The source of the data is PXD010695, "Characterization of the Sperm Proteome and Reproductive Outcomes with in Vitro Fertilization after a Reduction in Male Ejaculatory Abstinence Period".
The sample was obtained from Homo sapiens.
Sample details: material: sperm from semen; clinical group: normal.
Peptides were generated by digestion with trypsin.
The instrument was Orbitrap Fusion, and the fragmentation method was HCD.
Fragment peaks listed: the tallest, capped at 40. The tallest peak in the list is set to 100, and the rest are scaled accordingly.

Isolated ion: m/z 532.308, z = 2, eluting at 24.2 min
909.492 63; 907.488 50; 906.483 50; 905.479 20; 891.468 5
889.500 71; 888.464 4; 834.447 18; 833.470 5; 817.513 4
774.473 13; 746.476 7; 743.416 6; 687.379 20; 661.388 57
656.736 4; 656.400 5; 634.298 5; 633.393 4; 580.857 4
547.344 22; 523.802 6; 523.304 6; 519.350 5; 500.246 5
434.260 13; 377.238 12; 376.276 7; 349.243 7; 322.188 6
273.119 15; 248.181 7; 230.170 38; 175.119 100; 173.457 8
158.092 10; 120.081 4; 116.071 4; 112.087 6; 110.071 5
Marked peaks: 175.12 is y1, 687.38 is y6, 377.24 is b1, 434.26 is b2, 547.34 is b3, 661.39 is b4, 774.47 is b5, 889.50 is b6, 158.09 is y1-NH3, 273.12 is y2-NH3, 500.25 is y4-NH3, 349.24 is a1, 519.35 is a3, 633.39 is a4, 746.48 is a5, 523.30 is precursor-H2O++, 112.09 is immonium R-NH3, 120.08 is immonium F, 230.17 is cleaved tag, 523.80 is precursor-H2O++ isotope
Best match: [+229.1629]-FGLNIDR
Match probability: 0.99
Calculated monoisotopic mass: 1062.6025 Da; Matched intensity: 60%; Cleavages seen: 6 of 6; From protein: NADH dehydrogenase [ubiquinone] iron-sulfur protein 5 (NDUFS5, O43920); Organism: Homo sapiens; Stretches of unproven order: none